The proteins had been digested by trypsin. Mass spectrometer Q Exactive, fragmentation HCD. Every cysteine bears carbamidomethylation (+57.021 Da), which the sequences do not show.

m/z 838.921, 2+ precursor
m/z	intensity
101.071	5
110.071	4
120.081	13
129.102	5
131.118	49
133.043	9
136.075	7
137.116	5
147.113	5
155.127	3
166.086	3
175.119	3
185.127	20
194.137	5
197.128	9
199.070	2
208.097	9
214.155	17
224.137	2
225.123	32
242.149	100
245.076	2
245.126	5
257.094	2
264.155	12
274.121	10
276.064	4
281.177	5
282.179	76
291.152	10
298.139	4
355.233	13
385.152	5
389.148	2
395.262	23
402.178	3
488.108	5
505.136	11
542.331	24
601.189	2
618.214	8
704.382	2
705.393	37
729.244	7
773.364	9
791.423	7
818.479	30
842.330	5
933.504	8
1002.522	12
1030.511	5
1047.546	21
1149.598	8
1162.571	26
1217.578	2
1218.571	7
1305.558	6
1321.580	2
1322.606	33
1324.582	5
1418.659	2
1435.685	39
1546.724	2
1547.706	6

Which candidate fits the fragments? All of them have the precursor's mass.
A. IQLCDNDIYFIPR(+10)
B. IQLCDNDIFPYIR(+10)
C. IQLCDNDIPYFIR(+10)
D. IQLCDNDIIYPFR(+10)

Choice A, IQLCDNDIYFIPR(+10). Matching the b and y ions to the spectrum gives 13 for A, 10 for B, 10 for C and 10 for D.

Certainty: confident
Ions assigned: 101.071 [immonium Q]; 120.081 [immonium F]; 133.043 [immonium C(cam)]; 136.075 [immonium Y]; 185.127 [y1]; 214.155 [a2]; 224.137 [b2-H2O]; 225.123 [b2-NH3]; 242.149 [b2]; 274.121 [LC internal]; 276.064 [CD internal]; 282.179 [y2]; 355.233 [b3]; 389.148 [LCD internal]; 395.262 [y3]; 402.178 [QLC internal]; 505.136 [CDND internal]; 542.331 [y4]; 705.393 [y5]; 773.364 [y12-H2O(2+)]; 818.479 [y6]; 842.330 [b7-NH3]; 933.504 [y7]; 1030.511 [y8-NH3]; 1047.546 [y8]; 1162.571 [y9]; 1322.606 [y10]; 1418.659 [y11-NH3]; 1435.685 [y11]; 1546.724 [y12-NH3]